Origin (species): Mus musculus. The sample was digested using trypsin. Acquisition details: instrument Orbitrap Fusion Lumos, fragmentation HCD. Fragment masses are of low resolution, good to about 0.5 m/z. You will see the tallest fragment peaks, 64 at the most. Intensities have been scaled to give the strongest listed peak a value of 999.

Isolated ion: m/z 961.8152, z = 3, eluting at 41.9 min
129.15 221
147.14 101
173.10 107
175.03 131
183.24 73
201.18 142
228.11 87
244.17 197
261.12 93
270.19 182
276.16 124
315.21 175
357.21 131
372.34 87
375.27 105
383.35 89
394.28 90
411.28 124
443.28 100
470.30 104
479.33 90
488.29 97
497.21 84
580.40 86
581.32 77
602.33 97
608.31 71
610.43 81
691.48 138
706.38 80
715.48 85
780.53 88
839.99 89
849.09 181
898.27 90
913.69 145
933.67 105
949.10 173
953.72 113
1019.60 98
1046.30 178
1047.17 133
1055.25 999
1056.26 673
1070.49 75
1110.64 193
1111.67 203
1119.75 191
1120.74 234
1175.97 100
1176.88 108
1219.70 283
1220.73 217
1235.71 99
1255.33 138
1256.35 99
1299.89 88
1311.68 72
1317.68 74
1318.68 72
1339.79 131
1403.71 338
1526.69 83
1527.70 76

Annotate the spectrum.
y1 = 147.14; y2 = 244.17; y3 = 315.21; y4 = 443.28; y5 = 580.40; y7 = 780.53; y10 = 1110.64; y12 = 1311.68; y15 = 1526.69; y17++ = 849.09; y19++ = 949.10; y21++ = 1055.25; y22++ = 1119.75; y23++ = 1175.97; y24++ = 1219.70; y25++ = 1255.33; b2 = 175.03; b4 = 375.27; y1-H2O = 129.15; y17-H2O++ = 839.99; b3-H2O = 270.19; b4-H2O = 357.21; y15 isotope = 1527.70

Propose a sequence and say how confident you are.
SSLSASLEPDSLGLGSANSSQDSLHKAPK - high, 99%

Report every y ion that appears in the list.
y1, y2, y3, y4, y5, y7, y10, y12, y15, y17, y19, y21, y22, y23, y24 and y25.

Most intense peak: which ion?
m/z 1055.25 = y21++; the last 21 residues (PDSLGLGSANSSQDSLHKAPK), charge 2+.